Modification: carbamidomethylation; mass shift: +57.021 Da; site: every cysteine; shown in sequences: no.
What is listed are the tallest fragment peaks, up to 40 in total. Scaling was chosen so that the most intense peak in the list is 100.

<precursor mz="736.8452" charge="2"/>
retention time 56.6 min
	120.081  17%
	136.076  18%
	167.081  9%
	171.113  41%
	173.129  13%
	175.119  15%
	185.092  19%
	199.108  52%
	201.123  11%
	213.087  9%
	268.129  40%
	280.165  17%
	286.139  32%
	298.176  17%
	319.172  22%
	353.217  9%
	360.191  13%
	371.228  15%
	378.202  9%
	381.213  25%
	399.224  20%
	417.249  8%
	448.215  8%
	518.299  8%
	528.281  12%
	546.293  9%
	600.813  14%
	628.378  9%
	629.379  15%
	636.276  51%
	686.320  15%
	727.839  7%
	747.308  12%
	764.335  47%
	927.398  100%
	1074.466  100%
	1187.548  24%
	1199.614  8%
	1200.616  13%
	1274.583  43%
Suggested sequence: TPSLFYQGMEGSR
Posterior probability: 0.99
Could also be: none
Mods: none | Formula: C64H97N17O21S | Theoretical neutral mass: 1471.6766 Da | Mass error: -0.5 ppm | Share of listed intensity explained: 88% | Bonds covered: 10 of 12 | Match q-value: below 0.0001 | From protein: Phosphoribosylformylglycinamidine synthase (purL, Q1D9V4) | Residues: 1181-1193 | Protein's organism: Myxococcus xanthus
What each peak is: 927.398 [y8], 1074.466 [y9], 199.108 [b2], 636.276 [y6], 764.335 [y7], 1274.583 [y11], 171.113 [a2], 268.129 [b3-H2O], 286.139 [b3], 381.213 [b4-H2O], 1187.548 [y10], 319.172 [y3], 399.224 [b4], 185.092 [internal-PS], 136.076 [imm Y], 120.081 [imm F], 298.176 [internal-PSL], 280.165 [internal-PSL-H2O], 175.119 [y1], 686.320 [y12++], 371.228 [a4], 173.129 [internal-SL-CO], 747.308 [y7-NH3], 528.281 [b5-H2O], 201.123 [internal-SL], 167.081 [internal-PS-H2O], 546.293 [b5], 518.299 [a5], 448.215 [y4], 727.839 [prec-H2O++]

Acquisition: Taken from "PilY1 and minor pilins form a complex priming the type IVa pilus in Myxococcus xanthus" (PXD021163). In terms of species, the sample is from Myxococcus xanthus DK 1622. Conditions of this sample: strain: DK1622 derivative. Peptides were produced with trypsin as the protease. These spectra were measured on Q Exactive.